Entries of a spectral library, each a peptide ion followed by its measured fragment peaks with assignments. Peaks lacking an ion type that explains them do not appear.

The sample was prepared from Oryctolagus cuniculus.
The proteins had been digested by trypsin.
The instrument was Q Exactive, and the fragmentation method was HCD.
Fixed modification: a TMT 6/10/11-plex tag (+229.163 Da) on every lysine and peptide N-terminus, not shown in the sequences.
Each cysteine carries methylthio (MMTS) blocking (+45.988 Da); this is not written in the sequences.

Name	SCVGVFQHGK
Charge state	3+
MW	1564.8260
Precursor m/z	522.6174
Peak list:
1. (101.071, 15) = imm. Q
2. (110.072, 100) = imm. H
3. (120.081, 78) = imm. F
4. (230.170, 28) = cleaved tag
5. (285.681, 19) = y3++
6. (317.201, 6) = b1+
7. (376.276, 17) = y1+
8. (433.297, 66) = y2+
9. (466.198, 18) = b2+
10. (570.355, 26) = y3+
11. (622.289, 70) = b4+
12. (681.387, 6) = y4-NH3+
13. (693.361, 13) = a5+
14. (721.357, 29) = b5+
15. (868.421, 9) = b6+
Confidence: 99%

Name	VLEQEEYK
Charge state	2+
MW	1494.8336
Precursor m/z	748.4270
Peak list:
1. (101.071, 4) = imm. Q
2. (230.170, 100) = cleaved tag
3. (301.243, 25) = a1+
4. (329.239, 35) = b1+
5. (376.275, 17) = y1+
6. (442.323, 16) = b2+
7. (539.341, 17) = y2+
8. (543.371, 3) = a3+
9. (571.366, 20) = b3+
10. (668.383, 5) = y3+
11. (671.428, 5) = a4+
12. (699.422, 8) = b4+
13. (739.917, 4) = prec-NH3++
14. (797.422, 7) = y4+
15. (828.465, 8) = b5+
16. (925.486, 4) = y5+
17. (957.507, 11) = b6+
18. (1036.507, 4) = y6-H2O+
19. (1054.527, 3) = y6+
20. (1167.608, 16) = y7+
Confidence: 99%

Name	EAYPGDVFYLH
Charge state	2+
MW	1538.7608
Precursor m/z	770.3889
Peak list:
1. (110.072, 49) = imm. H
2. (120.081, 35) = imm. F
3. (136.076, 31) = imm. Y
4. (156.077, 100) = y1+
5. (230.170, 8) = cleaved tag
6. (247.144, 3) = int VF
7. (251.150, 4) = y2-H2O+
8. (269.160, 14) = y2+
9. (270.108, 15) = int PGD
10. (311.138, 2) = int FY
11. (331.217, 5) = a1+
12. (359.213, 11) = b1+
13. (362.168, 2) = int DVF
14. (369.176, 3) = int PGDV
15. (402.256, 5) = a2+
16. (430.250, 18) = b2+
17. (432.223, 3) = y3+
18. (433.171, 2) = int YPGD
19. (565.318, 8) = a3+
20. (593.312, 37) = b3+
21. (747.388, 2) = b5+
22. (862.414, 35) = b6+
23. (933.485, 3) = a7+
24. (961.483, 15) = b7+
25. (1108.548, 7) = b8+
26. (1271.610, 3) = b9+
Confidence: 99%

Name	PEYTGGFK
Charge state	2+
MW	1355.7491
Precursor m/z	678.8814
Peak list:
1. (230.170, 100) = cleaved tag
2. (327.223, 2) = b1+
3. (376.275, 16) = y1+
4. (428.270, 12) = a2+
5. (456.264, 30) = b2+
6. (523.343, 5) = y2+
7. (580.365, 7) = y3+
8. (591.333, 9) = a3+
9. (619.326, 11) = b3+
10. (637.386, 20) = y4+
11. (669.875, 3) = prec-H2O++
12. (692.379, 3) = a4+
13. (720.375, 7) = b4+
14. (738.434, 16) = y5+
15. (777.396, 4) = b5+
16. (834.417, 6) = b6+
17. (901.498, 9) = y6+
18. (953.492, 4) = a7+
19. (981.487, 4) = b7+
20. (1030.535, 3) = y7+
Confidence: 99%